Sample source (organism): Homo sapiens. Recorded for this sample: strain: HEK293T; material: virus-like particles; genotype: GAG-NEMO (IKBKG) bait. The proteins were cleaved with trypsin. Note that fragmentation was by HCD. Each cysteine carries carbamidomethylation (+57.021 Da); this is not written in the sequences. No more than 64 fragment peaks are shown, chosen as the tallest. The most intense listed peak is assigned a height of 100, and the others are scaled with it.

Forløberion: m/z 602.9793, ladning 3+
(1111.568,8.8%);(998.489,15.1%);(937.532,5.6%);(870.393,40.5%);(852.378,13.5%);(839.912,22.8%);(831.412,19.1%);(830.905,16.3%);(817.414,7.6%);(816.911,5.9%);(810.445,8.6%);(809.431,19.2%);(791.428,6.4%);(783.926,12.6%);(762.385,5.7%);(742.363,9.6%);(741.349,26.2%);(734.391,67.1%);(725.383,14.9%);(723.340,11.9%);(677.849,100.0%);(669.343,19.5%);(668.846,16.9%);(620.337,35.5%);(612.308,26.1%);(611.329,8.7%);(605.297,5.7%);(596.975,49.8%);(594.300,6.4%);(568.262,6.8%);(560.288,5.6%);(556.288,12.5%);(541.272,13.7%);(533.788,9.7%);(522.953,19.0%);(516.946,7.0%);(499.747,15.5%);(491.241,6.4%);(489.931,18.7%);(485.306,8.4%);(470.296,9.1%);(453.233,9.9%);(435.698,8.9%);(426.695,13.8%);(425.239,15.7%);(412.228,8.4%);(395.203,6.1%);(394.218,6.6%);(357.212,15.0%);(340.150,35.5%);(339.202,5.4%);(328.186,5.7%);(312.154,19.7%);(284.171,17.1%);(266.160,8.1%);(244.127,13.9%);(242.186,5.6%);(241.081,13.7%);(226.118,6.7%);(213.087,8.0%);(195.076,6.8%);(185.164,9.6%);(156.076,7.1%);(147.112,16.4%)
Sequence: [Gln->pyro-Glu]-QEVIDKLKEEAEQHK
Match probability: 99%
Mods: cyclisation to pyroglutamate on the N-terminus
Formula: C78H127N21O28
Matched intensity: 89%
Species: Homo sapiens
What each peak is:
- y(1), 147.112
- a(2), 213.087
- b(2), 241.081
- internal-KL, 242.186
- internal-DK, 244.127
- y(2)-H2O, 266.160
- y(2), 284.171
- a(3), 312.154
- internal-VID, 328.186
- b(3), 340.150
- internal-IDK, 357.212
- y(3)-H2O, 394.218
- y(3)-NH3, 395.203
- y(3), 412.228
- a(4), 425.239
- y(7)-H2O(2+), 426.695
- y(7)(2+), 435.698
- b(4), 453.233
- internal-IDKL, 470.296
- internal-DKLK, 485.306
- y(12)(3+), 489.931
- y(8)(2+), 499.747
- y(13)(3+), 522.953
- b(9)(2+), 533.788
- y(4), 541.272
- y(9)(2+), 556.288
- b(5), 568.262
- y(5)-H2O, 594.300
- prec-H2O(3+), 596.975
- y(10)-H2O(2+), 611.329
- y(5), 612.308
- y(10)(2+), 620.337
- y(11)-H2O(2+), 668.846
- y(11)-NH3(2+), 669.343
- y(11)(2+), 677.849
- y(6)-H2O, 723.340
- y(12)-H2O(2+), 725.383
- y(12)(2+), 734.391
- y(6), 741.349
- b(13)(2+), 762.385
- y(13)(2+), 783.926
- b(7)-H2O, 791.428
- b(7), 809.431
- b(14)(2+), 830.905
- b(14)(2+)+i, 831.412
- y(7)-H2O, 852.378
- y(7), 870.393
- b(8), 937.532
- y(8), 998.489
- y(9), 1111.568